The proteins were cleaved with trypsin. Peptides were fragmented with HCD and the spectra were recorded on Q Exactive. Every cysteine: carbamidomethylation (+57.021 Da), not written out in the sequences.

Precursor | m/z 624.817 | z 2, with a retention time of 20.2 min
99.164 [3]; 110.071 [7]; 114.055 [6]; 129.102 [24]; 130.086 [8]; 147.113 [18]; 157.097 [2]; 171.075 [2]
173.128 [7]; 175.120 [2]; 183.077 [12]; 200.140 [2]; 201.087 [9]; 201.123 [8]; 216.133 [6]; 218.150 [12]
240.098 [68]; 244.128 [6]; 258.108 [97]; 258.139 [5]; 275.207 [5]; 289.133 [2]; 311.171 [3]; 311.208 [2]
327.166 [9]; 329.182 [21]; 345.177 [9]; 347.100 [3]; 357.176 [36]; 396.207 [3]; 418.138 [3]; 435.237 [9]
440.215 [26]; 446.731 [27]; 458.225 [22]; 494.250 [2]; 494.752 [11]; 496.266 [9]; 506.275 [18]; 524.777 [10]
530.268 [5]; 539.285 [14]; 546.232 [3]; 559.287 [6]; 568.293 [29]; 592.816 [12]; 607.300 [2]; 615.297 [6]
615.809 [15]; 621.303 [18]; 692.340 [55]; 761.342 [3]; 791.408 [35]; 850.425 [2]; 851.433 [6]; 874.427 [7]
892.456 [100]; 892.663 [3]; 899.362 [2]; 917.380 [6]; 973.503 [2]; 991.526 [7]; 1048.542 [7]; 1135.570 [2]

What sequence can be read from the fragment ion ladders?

In neutral form, the 2+ precursor at m/z 624.817 has a mass of 1247.619 Da.

With water plus a proton (19.018) as the starting point, the y ladder from the C-terminus reads:
y1 147.113: +128.095 = K
y2 275.207: +128.094 = K
y3 435.237: +160.030 = C(+57.02)
y4 506.275: +71.038 = A
y5 621.303: +115.028 = D
y6 692.340: +71.037 = A
y7 791.408: +99.068 = V
y8 892.456: +101.048 = T
y9 991.526: +99.070 = V
y10 1048.542: +57.016 = G
y11 1135.570: +87.028 = S
From: last y ion; to: whole peptide (MH+); difference: 113.06 = A with the terminal +42.01

b series read N-terminus first; origin at a proton (1.007):
b1 114.055: +113.048 = A with the terminal +42.01
b2 201.087: +87.032 = S
b3 258.108: +57.021 = G
b4 357.176: +99.068 = V
b5 458.225: +101.049 = T

Spectrum assigned to [Acetyl]-ASGVTVADACKK (calc. 1247.618 Da).

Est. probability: 0.99
Assigned peaks: 147.113 y1; 275.207 y2; 435.237 y3; 506.275 y4; 621.303 y5; 692.340 y6; 791.408 y7; 396.207 y7^2+; 892.456 y8; 446.731 y8^2+; 991.526 y9; 496.266 y9^2+; 1048.542 y10; 524.777 y10^2+; 1135.570 y11; 568.293 y11^2+; 114.055 b1; 201.087 b2; 258.108 b3; 357.176 b4; 458.225 b5; 129.102 y1-H2O; 130.086 y1-NH3; 559.287 y11-H2O^2+; 183.077 b2-H2O; 240.098 b3-H2O; 440.215 b5-H2O; 539.285 b6-H2O; 329.182 a4; 615.809 prec-H2O^2+; 157.097 internal GV; 173.128 internal VT-CO; 201.123 internal VT; 244.128 internal SGV; 289.133 internal CK; 345.177 internal SGVT; 347.100 internal DAC; 418.138 internal ADAC